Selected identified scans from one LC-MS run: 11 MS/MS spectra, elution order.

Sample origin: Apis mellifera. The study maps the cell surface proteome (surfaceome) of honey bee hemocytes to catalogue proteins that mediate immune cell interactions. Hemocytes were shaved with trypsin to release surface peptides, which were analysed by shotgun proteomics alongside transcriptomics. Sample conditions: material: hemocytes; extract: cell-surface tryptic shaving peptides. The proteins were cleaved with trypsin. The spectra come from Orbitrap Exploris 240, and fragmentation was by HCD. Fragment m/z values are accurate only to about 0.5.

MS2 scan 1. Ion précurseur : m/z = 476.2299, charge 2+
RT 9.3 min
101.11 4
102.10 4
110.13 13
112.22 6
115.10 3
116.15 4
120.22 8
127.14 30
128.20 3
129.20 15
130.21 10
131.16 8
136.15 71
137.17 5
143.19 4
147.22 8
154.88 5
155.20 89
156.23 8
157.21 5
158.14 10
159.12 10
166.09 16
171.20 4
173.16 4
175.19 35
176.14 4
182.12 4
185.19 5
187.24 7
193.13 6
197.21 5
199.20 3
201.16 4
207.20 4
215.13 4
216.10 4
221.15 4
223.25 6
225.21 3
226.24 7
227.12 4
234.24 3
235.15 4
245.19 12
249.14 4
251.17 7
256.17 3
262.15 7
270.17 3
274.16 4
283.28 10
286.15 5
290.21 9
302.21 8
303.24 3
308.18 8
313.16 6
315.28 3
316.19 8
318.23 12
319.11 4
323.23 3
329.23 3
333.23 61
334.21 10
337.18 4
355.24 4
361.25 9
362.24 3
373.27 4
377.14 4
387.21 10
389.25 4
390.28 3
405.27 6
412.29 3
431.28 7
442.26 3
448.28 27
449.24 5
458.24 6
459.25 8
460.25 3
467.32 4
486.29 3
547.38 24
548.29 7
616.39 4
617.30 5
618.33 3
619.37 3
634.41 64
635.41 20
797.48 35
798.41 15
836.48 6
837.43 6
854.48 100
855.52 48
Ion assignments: a2 (127.14), immonium Y (136.15), b2 (155.20), y1-17 (158.14), y1 (175.19), y2-17 (245.19), y2 (262.15), a3 (290.21), y3-18 (315.28), y3-17 (316.19), b3 (318.23), y3 (333.23), b4-18 (387.21), b4 (405.27), y4-17 (431.28), y4 (448.28), y4 13C (449.24), b5-18 (486.29), y5 (547.38), y5 13C (548.29), y6-18 (616.39), y6 (634.41), y6 13C (635.41), y7 (797.48), y7 13C (798.41), y8-18 (836.48), y8-17 (837.43), y8 (854.48), y8 13C (855.52)
Putative peptide: PGYSVDASR (very high, 99%)
Elemental formula: C40H62N12O15 | Monoisotopic mass: 950.4458 Da | Explained intensity: 66%

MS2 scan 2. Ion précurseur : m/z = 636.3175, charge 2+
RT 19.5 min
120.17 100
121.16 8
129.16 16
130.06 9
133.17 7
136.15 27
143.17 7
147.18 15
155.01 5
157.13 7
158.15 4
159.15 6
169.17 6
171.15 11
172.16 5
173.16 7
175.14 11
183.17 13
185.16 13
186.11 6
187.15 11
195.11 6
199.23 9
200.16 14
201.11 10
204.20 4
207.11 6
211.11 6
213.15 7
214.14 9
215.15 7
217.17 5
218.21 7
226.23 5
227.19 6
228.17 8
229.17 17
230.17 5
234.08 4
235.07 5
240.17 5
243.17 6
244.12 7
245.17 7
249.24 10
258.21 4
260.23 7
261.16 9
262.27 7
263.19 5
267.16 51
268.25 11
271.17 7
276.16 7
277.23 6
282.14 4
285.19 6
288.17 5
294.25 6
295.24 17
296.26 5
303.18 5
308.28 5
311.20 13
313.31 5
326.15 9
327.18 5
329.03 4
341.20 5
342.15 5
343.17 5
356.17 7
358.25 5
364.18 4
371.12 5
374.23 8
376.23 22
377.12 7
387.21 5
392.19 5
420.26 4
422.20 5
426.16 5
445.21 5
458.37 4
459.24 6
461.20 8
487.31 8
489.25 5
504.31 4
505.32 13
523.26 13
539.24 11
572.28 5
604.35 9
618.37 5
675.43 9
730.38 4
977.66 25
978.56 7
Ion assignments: y1-18 (129.16), y1 (147.18), y2-18 (200.16), y2 (218.21), a2 (267.16), b2 (295.24), y4-18 (358.25), b3-18 (364.18), y4 (376.23), y4 13C (377.12), y5-18 (487.31), y5 (505.32), y6 (604.35), y7 (675.43), y10 (977.66), y10 13C (978.56)
Putative peptide: FFSTNAVEGTAK (very high, 99%)
Elemental formula: C57H86N14O19 | Monoisotopic mass: 1270.6194 Da | Explained intensity: 25%

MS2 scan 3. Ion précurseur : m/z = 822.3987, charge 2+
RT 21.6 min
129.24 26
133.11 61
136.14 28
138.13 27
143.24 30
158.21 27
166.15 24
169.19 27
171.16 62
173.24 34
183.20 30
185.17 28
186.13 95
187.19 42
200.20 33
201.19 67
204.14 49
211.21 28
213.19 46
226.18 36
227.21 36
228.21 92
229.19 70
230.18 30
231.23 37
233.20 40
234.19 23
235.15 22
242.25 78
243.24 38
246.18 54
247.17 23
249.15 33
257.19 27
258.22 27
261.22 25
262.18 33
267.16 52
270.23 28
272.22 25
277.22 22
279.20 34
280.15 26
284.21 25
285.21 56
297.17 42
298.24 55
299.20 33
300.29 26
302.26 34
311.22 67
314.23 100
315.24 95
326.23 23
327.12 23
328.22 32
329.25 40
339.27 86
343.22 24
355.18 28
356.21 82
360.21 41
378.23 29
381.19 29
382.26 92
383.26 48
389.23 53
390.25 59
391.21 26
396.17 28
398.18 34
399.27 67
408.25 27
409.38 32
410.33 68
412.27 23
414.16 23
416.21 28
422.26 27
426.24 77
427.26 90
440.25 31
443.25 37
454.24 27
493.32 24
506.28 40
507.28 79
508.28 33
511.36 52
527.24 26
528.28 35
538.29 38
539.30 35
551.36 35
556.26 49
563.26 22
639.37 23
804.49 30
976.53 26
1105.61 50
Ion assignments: y1 (133.11), y2-18 (186.13), y2 (204.14), b2 (226.18), a3 (311.22), b3 (339.27), a4 (408.25), b5 (551.36), b9 (976.53), b10 (1105.61)
Putative peptide: KPIPDPEAQEFSTAN (high, 85%)
Elemental formula: C72H110N18O26 | Monoisotopic mass: 1642.7839 Da | Explained intensity: 13%

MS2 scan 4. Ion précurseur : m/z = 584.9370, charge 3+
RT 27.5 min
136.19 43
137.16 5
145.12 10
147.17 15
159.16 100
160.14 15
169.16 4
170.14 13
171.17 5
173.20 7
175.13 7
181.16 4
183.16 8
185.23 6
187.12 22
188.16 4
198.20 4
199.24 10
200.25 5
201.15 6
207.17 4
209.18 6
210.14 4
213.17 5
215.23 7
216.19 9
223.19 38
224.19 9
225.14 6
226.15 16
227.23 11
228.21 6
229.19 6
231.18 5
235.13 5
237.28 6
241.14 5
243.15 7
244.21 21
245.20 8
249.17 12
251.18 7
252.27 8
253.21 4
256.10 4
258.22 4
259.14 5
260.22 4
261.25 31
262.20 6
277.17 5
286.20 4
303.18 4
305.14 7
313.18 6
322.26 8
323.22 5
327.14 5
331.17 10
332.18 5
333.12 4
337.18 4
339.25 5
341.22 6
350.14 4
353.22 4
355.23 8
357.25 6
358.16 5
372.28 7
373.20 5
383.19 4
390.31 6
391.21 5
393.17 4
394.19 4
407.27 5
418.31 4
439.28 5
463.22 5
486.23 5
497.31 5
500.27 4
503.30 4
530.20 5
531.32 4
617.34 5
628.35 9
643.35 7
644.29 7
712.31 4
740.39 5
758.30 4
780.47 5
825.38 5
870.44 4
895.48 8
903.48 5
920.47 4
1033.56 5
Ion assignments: immonium Y (136.19), b2 (145.12), y1 (147.17), immonium W (159.16), y2-17 (244.21), y2 (261.25), a3 (303.18), b3-18 (313.18), b3 (331.17), y3-18 (372.28), y3 (390.31), y4 (503.30), y5 (617.34), y6 (780.47), y7 (895.48)
Putative peptide: SGWYLNHDYNLENK (very high, 99%)
Elemental formula: C79H109N21O25 | Monoisotopic mass: 1751.7903 Da | Explained intensity: 33%

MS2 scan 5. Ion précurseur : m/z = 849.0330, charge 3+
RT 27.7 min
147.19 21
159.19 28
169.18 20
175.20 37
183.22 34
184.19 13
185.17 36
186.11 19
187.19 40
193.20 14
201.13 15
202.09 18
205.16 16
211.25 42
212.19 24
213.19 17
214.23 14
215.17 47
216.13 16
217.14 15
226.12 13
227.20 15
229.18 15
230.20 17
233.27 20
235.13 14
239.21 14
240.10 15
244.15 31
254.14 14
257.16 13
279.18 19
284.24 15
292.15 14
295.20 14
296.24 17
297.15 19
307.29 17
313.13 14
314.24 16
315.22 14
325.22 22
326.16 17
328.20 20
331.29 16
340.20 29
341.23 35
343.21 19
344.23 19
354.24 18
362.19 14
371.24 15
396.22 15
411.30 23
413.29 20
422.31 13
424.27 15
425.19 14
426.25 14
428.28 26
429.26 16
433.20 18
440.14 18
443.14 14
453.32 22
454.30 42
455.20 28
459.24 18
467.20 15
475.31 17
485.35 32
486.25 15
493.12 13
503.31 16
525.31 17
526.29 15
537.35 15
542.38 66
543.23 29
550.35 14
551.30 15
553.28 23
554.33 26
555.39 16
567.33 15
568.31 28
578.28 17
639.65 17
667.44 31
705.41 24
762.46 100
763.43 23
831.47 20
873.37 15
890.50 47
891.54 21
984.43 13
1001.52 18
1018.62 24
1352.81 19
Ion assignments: immonium W (159.19), y1 (175.20), b2 (202.09), y3-17 (354.24), y3 (371.24), y4-17 (411.30), y4 (428.28), y5 (485.35), y6-17 (525.31), y6 (542.38), y6 13C (543.23), y7 (705.41), y8 (762.46), y8 13C (763.43), y9 (890.50), y9 13C (891.54), y10-17 (1001.52), y10 (1018.62)
Putative peptide: NSGGNWSNDNFGGGYQQGYGGGPVR (high, 90%)
Elemental formula: C108H149N35O38 | Monoisotopic mass: 2544.0803 Da | Explained intensity: 26%

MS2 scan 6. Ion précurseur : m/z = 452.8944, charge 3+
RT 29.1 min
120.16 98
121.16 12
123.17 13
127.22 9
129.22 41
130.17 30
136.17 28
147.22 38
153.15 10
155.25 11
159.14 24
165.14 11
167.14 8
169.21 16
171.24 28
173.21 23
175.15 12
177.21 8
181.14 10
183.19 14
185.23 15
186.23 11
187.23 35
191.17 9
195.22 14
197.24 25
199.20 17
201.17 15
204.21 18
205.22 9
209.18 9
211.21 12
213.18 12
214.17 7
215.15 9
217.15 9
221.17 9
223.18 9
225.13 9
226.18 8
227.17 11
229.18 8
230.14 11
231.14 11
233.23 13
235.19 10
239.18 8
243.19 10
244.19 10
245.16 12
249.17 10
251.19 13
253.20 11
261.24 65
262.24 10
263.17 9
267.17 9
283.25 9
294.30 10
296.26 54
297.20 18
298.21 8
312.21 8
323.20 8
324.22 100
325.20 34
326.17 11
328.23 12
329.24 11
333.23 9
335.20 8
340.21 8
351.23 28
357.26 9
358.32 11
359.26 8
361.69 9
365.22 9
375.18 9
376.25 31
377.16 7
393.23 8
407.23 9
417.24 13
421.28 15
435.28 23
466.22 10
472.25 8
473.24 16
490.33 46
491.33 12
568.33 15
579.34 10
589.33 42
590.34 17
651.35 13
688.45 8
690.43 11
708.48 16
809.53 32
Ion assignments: immonium F (120.16), y1-18 (129.22), y1 (147.22), immonium W (159.14), y2 (204.21), y3-18 (243.19), y3 (261.24), a2 (296.26), b2 (324.22), b5^2 (335.20), y4 (376.25), y4 13C (377.16), a3 (393.23), b3 (421.28), y5-18 (472.25), y5-17 (473.24), y5 (490.33), b4 (568.33), y6 (589.33), y6 13C (590.34), b5-18 (651.35), y7 (688.45)
Putative peptide: HWPFTVVNDGGK (very high, 99%)
Elemental formula: C63H89N17O17 | Monoisotopic mass: 1355.6622 Da | Explained intensity: 40%

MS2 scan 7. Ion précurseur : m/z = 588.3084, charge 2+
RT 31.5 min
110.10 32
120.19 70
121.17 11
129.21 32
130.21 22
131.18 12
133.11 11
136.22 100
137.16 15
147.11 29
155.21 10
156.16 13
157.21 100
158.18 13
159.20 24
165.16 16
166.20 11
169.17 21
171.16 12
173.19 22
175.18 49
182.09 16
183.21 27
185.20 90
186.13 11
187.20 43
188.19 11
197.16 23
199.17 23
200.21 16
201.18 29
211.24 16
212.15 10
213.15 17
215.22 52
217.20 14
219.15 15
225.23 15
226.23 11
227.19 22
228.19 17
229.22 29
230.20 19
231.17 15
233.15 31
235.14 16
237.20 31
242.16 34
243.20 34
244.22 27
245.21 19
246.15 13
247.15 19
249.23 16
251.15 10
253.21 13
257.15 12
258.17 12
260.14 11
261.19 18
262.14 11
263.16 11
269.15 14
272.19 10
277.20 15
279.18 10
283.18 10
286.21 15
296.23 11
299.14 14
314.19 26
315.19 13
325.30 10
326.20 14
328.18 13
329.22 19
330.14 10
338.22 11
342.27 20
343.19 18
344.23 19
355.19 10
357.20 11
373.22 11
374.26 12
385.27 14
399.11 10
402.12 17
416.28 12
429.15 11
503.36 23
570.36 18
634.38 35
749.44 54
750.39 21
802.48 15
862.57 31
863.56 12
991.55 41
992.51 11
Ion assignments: a2 (157.21), y1 (175.18), b2 (185.20), a3 or y2-17 (286.21), b3-18 (296.23), b3 (314.19), y3 (416.28), y4 (503.36), y5 (634.38), y6 (749.44), y6 13C (750.39), y7 (862.57), y7 13C (863.56), y8 (991.55), y8 13C (992.51)
Putative peptide: ALEIDMSLQR (very high, 99%)
Elemental formula: C49H86N14O17S | Monoisotopic mass: 1174.6016 Da | Explained intensity: 25%

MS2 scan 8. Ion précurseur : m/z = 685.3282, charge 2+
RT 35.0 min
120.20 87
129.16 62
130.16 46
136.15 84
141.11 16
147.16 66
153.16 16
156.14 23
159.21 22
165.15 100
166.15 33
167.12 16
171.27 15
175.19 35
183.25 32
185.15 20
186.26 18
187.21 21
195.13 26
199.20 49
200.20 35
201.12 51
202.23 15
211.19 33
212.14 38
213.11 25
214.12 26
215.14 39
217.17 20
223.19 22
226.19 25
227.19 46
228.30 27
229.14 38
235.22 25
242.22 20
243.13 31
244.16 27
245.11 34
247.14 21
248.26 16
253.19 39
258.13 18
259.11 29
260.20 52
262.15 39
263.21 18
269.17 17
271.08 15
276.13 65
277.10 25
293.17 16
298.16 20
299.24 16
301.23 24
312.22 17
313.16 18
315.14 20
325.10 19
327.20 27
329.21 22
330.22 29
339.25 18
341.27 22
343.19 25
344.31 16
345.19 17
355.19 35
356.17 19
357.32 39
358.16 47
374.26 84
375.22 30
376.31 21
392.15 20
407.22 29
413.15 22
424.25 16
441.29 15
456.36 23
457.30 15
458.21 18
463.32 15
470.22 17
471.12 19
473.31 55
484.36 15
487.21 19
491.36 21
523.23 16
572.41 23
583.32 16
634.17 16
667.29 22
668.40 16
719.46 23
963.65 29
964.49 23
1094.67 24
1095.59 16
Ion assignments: y1-18 (129.16), y1 (147.16), y2-18 (242.22), b2-18 (258.13), b2-17 (259.11), y2 (260.20), b2 (276.13), y3 (374.26), y3 13C (375.22), b3 (407.22), y4 (473.31), y5 (572.41), b5-17 (634.17), y6 (719.46), y8 (963.65), y9 (1094.67), y9 13C (1095.59)
Putative peptide: M[+15.9949]QMDEFVVNLK (very high, 99%)
Elemental formula: C59H96N14O19S2 | Monoisotopic mass: 1368.6418 Da | Explained intensity: 22%

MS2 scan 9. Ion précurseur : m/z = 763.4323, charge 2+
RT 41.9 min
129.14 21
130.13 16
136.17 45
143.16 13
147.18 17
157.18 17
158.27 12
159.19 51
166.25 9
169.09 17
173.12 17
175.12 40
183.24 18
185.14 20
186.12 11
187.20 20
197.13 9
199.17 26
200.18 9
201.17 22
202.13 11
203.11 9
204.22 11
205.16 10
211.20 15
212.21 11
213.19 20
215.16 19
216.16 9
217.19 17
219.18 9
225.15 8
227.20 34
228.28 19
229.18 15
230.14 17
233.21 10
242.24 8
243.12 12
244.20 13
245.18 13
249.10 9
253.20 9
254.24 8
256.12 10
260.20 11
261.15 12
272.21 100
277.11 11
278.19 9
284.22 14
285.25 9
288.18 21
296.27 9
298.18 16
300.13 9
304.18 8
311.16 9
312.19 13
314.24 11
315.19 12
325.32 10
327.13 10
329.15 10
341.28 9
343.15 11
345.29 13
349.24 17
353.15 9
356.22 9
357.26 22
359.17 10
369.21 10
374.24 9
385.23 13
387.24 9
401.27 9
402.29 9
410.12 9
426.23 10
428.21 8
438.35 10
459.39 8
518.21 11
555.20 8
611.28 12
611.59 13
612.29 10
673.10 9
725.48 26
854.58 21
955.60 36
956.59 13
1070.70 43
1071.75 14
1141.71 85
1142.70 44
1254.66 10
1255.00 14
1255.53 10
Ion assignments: y1-18 (157.18), b2 (159.19), y1 (175.12), a3 (244.20), b3 (272.21), y2 (288.18), a4 (357.26), b4 (385.23), y3 (401.27), b5-18 (438.35), y5 (611.59), y6 (725.48), y7 (854.58), y8 (955.60), y8 13C (956.59), y9 (1070.70), y9 13C (1071.75), y10 (1141.71), y10 13C (1142.70), y11 (1254.66)
Putative peptide: TGLIADTENPLILR (very high, 99%)
Elemental formula: C67H116N18O22 | Monoisotopic mass: 1524.8512 Da | Explained intensity: 37%

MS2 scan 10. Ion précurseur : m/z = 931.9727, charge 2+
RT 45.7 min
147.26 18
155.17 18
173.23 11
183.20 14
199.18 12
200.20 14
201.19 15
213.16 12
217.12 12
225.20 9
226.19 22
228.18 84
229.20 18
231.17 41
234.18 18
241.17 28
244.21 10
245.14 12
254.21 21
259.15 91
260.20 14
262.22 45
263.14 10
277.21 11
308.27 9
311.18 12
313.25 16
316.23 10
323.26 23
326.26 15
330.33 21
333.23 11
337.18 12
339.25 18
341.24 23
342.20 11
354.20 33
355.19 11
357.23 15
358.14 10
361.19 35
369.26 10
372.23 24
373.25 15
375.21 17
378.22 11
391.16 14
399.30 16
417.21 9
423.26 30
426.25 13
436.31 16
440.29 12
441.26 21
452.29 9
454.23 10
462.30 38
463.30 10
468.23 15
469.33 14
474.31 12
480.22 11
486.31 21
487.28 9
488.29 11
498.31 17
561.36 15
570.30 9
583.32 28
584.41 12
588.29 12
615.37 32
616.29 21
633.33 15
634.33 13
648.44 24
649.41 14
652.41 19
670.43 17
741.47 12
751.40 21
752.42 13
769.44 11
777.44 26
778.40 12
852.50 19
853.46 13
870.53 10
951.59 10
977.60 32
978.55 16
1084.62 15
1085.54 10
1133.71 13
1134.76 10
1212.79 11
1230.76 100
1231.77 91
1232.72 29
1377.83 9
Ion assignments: y1 (147.26), a2 (231.17), b2-18 (241.17), y2-18 (244.21), y2-17 (245.14), b2 (259.15), y2 (262.22), b3-18 (354.20), b3-18 13C (355.19), y3 (361.19), b3 (372.23), y4 (462.30), y4 13C (463.30), b4-18 (468.23), b4 (486.31), b4 13C (487.28), y5 (561.36), b5-18 (615.37), b5 (633.33), y6 (648.44), b7-18 (769.44), y7 (777.44), y7 13C (778.40), y9 (977.60), y9 13C (978.55), y11 (1133.71), y11 13C (1134.76), y12 (1230.76), y12 13C (1231.77), y13 (1377.83)
Putative peptide: EELNFPGVSIESVTVDK (very high, 99%)
Elemental formula: C82H131N19O30 | Monoisotopic mass: 1861.9309 Da | Explained intensity: 44%

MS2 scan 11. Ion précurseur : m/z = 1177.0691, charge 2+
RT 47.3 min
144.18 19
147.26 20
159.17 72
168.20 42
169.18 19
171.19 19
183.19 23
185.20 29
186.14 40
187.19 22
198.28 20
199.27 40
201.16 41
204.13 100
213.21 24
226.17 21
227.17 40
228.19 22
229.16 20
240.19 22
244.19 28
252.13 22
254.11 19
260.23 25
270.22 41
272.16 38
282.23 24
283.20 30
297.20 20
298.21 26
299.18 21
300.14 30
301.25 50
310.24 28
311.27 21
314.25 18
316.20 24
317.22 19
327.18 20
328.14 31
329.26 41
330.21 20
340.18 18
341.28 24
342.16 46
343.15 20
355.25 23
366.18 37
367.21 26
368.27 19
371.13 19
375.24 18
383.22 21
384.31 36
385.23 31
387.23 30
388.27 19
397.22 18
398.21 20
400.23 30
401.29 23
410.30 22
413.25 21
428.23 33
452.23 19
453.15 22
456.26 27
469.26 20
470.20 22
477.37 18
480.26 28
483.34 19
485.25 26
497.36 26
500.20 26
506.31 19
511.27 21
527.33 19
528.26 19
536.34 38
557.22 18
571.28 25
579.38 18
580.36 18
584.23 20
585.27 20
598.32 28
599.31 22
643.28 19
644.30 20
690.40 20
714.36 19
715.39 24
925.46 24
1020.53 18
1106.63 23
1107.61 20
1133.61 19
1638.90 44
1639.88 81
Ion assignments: y1 (147.26), b2 (159.17), b3-18 (198.28), y2 (260.23), a4 (301.25), b4 (329.26), y3 (375.24), a5 (400.23), b5-18 (410.30), b5 (428.23), y4 (506.31), b6-18 (511.27), b7-18 (598.32), y6 (690.40), b8 (715.39)
Putative peptide: GTGIVTSVPSDSPDDYAALMDLK isolated at M+1 (high, 90%)
Elemental formula: C101H162N24O38S | Monoisotopic mass: 2351.1203 Da | Explained intensity: 17%